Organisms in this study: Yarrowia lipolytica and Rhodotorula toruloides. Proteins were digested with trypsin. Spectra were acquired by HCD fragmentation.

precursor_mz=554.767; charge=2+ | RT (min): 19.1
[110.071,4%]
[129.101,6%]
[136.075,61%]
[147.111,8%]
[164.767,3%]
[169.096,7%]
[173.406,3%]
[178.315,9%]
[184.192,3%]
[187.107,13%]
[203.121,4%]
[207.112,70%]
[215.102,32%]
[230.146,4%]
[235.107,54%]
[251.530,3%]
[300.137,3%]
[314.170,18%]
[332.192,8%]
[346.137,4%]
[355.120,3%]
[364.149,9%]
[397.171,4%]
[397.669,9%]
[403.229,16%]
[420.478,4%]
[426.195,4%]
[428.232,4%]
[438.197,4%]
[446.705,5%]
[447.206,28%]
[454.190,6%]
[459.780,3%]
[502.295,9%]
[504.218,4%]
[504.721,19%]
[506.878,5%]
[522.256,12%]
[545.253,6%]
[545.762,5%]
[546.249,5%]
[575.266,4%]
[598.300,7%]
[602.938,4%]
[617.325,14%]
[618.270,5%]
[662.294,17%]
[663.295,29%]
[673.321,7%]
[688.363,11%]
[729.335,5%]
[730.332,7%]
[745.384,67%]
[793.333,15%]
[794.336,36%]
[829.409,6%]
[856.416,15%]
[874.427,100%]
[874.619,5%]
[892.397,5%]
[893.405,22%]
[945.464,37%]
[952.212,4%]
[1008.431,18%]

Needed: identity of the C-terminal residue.
K (lysine).

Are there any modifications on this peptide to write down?
The answer is no.

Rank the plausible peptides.
YAEGADVAGQK, probability 0.99

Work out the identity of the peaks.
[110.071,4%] [?]
[129.101,6%] [y(1)-H2O]
[136.075,61%] [immonium Y]
[147.111,8%] [y(1)]
[164.767,3%] [?]
[169.096,7%] [?]
[173.406,3%] [?]
[178.315,9%] [?]
[184.192,3%] [?]
[187.107,13%] [int. DV-CO]
[203.121,4%] [?]
[207.112,70%] [a(2)]
[215.102,32%] [int. DV]
[230.146,4%] [?]
[235.107,54%] [b(2)]
[251.530,3%] [?]
[300.137,3%] [?]
[314.170,18%] [?]
[332.192,8%] [y(3)]
[346.137,4%] [b(3)-H2O]
[355.120,3%] [?]
[364.149,9%] [b(3)]
[397.171,4%] [?]
[397.669,9%] [?]
[403.229,16%] [y(4)]
[420.478,4%] [?]
[426.195,4%] [?]
[428.232,4%] [?]
[438.197,4%] [?]
[446.705,5%] [?]
[447.206,28%] [?]
[454.190,6%] [?]
[459.780,3%] [?]
[502.295,9%] [y(5)]
[504.218,4%] [?]
[504.721,19%] [?]
[506.878,5%] [?]
[522.256,12%] [?]
[545.253,6%] [?]
[545.762,5%] [prec-H2O²⁺]
[546.249,5%] [prec-NH3²⁺]
[575.266,4%] [?]
[598.300,7%] [?]
[602.938,4%] [?]
[617.325,14%] [y(6)]
[618.270,5%] [?]
[662.294,17%] [?]
[663.295,29%] [?]
[673.321,7%] [?]
[688.363,11%] [y(7)]
[729.335,5%] [?]
[730.332,7%] [?]
[745.384,67%] [y(8)]
[793.333,15%] [?]
[794.336,36%] [?]
[829.409,6%] [?]
[856.416,15%] [y(9)-H2O]
[874.427,100%] [y(9)]
[874.619,5%] [?]
[892.397,5%] [?]
[893.405,22%] [?]
[945.464,37%] [y(10)]
[952.212,4%] [?]
[1008.431,18%] [?]

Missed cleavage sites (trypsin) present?
The peptide contains none.